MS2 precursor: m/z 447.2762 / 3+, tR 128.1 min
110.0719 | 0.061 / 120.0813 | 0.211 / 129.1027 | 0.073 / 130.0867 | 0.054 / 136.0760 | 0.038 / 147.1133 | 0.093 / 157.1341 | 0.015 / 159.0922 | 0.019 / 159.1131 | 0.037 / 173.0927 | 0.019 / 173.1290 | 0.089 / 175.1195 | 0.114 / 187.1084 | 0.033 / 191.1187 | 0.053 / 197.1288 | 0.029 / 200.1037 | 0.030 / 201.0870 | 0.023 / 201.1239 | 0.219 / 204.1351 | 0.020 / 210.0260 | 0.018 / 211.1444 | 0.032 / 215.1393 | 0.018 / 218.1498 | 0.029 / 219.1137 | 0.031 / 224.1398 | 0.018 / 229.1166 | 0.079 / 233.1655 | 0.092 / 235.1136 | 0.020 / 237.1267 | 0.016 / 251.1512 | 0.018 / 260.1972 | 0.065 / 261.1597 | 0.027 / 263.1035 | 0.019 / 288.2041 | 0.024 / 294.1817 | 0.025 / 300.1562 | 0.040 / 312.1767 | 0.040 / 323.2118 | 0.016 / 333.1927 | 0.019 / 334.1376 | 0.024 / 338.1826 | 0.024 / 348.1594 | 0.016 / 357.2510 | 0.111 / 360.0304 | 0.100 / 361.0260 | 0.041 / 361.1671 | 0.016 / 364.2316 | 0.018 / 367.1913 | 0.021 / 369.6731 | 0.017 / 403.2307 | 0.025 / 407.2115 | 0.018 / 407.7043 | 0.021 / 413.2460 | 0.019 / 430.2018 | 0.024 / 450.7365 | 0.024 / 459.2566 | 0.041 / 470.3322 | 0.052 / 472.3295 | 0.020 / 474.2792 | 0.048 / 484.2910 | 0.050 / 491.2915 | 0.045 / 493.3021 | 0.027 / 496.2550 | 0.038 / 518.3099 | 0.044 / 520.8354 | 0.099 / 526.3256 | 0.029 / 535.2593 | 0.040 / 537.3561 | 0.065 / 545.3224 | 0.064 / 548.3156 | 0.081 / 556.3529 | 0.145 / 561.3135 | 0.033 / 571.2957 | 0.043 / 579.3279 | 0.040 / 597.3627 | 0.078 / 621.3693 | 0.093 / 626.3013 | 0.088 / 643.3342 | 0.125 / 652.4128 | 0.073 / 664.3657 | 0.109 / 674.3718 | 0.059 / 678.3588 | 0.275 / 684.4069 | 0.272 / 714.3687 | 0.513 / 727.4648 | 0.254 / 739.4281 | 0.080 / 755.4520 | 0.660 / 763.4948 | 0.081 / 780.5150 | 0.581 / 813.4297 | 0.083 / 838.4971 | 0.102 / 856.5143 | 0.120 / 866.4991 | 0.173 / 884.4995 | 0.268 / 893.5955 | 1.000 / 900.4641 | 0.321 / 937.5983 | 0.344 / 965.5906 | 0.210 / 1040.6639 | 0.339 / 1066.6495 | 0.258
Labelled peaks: 893.5955 [y8], 780.5150 [y7], 1040.6639 [y9], 201.1239 [a2], 120.0813 [imm F], 556.3529 [y10²⁺], 357.2510 [y3], 520.8354 [y9²⁺], 147.1133 [y1], 229.1166 [b2], 597.3627 [b11²⁺], 129.1027 [y1-H2O], 260.1972 [y2], 130.0867 [y1-NH3], 470.3322 [y4], 300.1562 [b3]
Best candidate: VEAFLGRPLPLK - very strong
Molecular formula: C64H106N16O15
Share of listed intensity explained: 33%
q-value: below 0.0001
Protein: WD domain, G-beta repeat-containing protein (BN1205_095510, A0A125YVF2)
Position in protein: 602-613
Taxon: Toxoplasma gondii
Neutral mass: 1338.807 Da

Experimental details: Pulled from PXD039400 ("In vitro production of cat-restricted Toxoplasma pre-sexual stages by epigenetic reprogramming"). Species listed for the study: Homo sapiens and Toxoplasma gondii RH. Conditions of this sample: strain: RH AP2XII-1 mAID / AP2XI-2 mAID; material: infected human foreskin fibroblast cells; genotype: AP2XII-1 and AP2XI-2 conditional double knockdown (auxin-inducible degron); treatment: indole-3-acetic acid (AP2 depletion); time: 48 h; medium: DMEM with 10% fetal bovine serum. Digestion: trypsin. The mass spectrometer was Q Exactive HF.